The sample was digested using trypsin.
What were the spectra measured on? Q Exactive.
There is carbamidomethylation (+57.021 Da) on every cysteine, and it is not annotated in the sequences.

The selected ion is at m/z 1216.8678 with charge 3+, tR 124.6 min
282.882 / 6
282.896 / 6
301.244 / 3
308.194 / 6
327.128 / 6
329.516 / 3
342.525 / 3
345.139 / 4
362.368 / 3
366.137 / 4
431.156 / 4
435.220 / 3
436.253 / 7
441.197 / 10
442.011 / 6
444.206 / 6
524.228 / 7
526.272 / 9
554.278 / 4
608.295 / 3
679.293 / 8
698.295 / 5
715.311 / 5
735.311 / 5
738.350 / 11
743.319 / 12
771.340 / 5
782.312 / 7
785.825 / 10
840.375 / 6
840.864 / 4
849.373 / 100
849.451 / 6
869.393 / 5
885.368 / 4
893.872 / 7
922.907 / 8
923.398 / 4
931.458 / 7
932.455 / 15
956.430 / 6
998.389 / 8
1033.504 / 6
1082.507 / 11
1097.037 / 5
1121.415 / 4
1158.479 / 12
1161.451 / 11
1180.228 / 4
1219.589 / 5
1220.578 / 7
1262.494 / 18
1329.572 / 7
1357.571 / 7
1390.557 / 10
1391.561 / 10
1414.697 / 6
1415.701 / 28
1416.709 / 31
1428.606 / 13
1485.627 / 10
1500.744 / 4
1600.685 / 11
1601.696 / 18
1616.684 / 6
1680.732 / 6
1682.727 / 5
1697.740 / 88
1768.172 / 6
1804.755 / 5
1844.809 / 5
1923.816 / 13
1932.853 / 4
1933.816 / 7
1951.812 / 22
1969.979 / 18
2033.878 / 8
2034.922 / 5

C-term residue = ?
R, arginine.

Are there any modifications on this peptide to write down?
None to report.

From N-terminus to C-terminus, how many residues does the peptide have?
Number of residues: 33.

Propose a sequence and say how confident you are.
  SNRPAPDMSSDQAAGMTSFPPLQTYSEEESMMR, near certain

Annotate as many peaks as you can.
{"y4": 524.228, "y6": 782.312, "y8": 998.389, "y9": 1161.451, "y10": 1262.494, "y11": 1390.557, "y13": 1600.685, "y14": 1697.740, "y14 2+": 849.373, "y15": 1844.809, "y15 2+": 922.907, "b5": 526.272, "b7": 738.350, "b8": 869.393, "b9": 956.430, "b11": 1158.479, "b13": 1357.571, "b13 2+": 679.293, "b14": 1428.606, "b15": 1485.627, "b15 2+": 743.319, "b16": 1616.684, "b18": 1804.755, "b19": 1951.812, "y14-NH3": 1680.732, "y14-H2O 2+": 840.375, "y14-NH3 2+": 840.864, "b18-H2O 2+": 893.872, "b19-H2O": 1933.816, "a13": 1329.572, "a19": 1923.816, "int(PPL)": 308.194, "int(PDMS)": 431.156, "int(PPLQ)": 436.253, "y11 13C": 1391.561, "y13 13C": 1601.696}